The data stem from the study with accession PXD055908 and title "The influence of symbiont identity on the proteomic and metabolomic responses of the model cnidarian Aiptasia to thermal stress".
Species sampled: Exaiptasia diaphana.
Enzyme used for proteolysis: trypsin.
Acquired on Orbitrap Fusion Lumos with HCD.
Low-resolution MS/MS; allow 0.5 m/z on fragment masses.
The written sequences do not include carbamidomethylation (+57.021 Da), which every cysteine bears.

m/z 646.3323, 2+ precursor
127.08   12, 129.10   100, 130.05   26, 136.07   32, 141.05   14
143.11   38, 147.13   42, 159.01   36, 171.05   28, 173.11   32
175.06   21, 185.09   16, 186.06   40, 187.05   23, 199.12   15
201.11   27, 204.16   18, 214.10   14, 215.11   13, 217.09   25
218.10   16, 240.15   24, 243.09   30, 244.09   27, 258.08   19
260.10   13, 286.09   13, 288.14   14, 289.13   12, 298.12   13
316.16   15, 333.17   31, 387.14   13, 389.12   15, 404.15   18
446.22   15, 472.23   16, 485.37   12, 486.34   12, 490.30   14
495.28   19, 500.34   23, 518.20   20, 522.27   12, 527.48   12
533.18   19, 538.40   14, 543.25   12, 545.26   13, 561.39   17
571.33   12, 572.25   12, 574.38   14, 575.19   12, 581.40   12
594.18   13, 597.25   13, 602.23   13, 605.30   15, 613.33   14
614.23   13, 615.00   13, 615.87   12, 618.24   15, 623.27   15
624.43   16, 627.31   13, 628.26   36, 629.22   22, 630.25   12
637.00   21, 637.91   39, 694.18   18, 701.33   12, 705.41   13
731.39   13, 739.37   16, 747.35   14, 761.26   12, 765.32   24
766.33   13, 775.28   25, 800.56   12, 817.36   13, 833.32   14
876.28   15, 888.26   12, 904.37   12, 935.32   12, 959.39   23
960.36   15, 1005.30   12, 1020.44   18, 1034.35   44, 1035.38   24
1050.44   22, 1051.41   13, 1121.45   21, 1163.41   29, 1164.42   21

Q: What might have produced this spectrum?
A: KESAETEIAWK
Probability: 0.99
Runners-up: none in contention

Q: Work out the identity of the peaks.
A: 129.10 is y1-H2O, 147.13 is y1, 159.01 is immonium W, 240.15 is b2-H2O, 258.08 is b2, 333.17 is y2, 387.14 is y3-NH3, 404.15 is y3, 545.26 is b5, 628.26 is b6-H2O, 747.35 is y6, 775.28 is b7, 876.28 is y7, 888.26 is b8, 959.39 is b9, 960.36 is b9 iso1, 1034.35 is y9, 1035.38 is y9 iso1, 1163.41 is y10, 1164.42 is y10 iso1

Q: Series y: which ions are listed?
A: y1, y2, y3, y6, y7, y9 and y10.

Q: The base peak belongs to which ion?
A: That peak, m/z 129.10, is y1-H2O: the last residue (K), charge 1+ after loss of water.

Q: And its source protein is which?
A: Gelsolin-like domain-containing protein (A0A913XRI9), residues 30 to 40.

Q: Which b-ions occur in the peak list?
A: b2, b5, b7, b8 and b9.